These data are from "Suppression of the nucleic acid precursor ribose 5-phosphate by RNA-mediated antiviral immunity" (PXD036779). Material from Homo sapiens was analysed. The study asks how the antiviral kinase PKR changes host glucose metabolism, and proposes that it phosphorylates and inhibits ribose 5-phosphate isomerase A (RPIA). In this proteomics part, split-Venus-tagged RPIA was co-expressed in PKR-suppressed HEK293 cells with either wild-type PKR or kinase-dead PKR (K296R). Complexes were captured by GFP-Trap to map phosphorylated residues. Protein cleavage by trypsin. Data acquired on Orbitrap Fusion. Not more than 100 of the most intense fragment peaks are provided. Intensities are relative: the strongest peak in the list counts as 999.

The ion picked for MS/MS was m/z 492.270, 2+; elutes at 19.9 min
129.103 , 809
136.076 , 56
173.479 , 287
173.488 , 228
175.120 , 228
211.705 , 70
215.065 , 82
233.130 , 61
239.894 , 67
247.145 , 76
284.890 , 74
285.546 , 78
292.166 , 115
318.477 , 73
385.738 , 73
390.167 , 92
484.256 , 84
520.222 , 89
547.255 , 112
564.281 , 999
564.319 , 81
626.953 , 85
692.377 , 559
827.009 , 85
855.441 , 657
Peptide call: KYKPYER [high, 99%]
Modified residues: none
Calculated mass: 982.5236 Da
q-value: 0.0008
From protein: Endoribonuclease Dicer (DICER1, Q9UPY3)
Protein's organism: Homo sapiens
Residues the ladder does not order: P4-E6
Marked peaks:
ion	m/z
y4	564.28
y6	855.44
y5	692.38
y1	175.12
b2	292.17
y4-NH3	547.26
internal-PYE	390.17
imm. Y	136.08